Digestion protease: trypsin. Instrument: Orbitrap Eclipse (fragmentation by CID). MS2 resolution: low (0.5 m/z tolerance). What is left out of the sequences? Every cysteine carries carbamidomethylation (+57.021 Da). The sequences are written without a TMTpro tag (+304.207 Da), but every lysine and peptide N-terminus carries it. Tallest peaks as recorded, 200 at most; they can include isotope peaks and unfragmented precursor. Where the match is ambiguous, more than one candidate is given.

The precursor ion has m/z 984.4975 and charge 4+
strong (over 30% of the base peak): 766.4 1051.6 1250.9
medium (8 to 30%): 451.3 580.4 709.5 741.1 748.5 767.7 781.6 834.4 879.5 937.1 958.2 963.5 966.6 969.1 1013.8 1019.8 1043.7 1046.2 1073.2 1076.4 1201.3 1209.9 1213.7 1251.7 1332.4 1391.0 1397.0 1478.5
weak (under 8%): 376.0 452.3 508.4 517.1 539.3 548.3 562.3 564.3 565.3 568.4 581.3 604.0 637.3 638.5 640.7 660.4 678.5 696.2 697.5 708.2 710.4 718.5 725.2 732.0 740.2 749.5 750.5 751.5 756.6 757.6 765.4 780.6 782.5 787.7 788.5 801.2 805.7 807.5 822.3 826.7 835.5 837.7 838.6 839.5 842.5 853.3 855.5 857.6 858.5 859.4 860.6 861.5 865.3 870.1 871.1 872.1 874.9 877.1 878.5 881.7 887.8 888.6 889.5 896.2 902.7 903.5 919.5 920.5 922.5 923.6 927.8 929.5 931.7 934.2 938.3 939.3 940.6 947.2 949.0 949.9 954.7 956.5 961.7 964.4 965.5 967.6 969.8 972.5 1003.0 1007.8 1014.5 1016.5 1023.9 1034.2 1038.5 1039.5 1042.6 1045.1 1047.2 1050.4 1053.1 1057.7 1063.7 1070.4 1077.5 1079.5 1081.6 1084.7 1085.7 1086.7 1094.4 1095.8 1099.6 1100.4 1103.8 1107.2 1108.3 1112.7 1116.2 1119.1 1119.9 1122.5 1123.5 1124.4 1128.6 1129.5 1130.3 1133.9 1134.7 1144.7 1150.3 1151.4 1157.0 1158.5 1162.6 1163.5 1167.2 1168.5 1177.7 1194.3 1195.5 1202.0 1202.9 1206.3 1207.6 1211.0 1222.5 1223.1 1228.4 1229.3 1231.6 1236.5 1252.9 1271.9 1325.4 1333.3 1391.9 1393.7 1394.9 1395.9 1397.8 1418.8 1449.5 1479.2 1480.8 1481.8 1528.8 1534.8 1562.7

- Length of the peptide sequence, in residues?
  The peptide has 31 residues.

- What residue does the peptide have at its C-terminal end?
  Residue: lysine (K).

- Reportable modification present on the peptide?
  No, none.

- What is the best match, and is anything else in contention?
  GGVALNSFDDLSPDCLGHAGLVYEYTLGEEK
Estimated probability: 0.99
Next best: none found

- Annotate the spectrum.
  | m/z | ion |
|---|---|
| 451.3 | y1 |
| 580.4 | y2 |
| 709.5 | y3 |
| 766.4 | y4 |
| 879.5 | y5 |
| 1534.8 | y10 |
| 903.5 | b7 |
| 1393.7 | b11 |
| 1480.8 | b12 |
| 741.1 | b12++ |
| 1201.3 | b21++ |
| 1250.9 | b22++ |
| 1332.4 | b23++ |
| 1397.0 | b24++ |
| 1478.5 | b25++ |
| 963.5 | y6-NH3 |
| 748.5 | y4-H2O or y17+++ |
| 452.3 | y1 iso1 |
| 581.3 | y2 iso1 |
| 710.4 | y3 iso1 |
| 964.4 | y6-NH3 iso1 |
| 1394.9 | b11 iso1 |
| 1481.8 | b12 iso1 |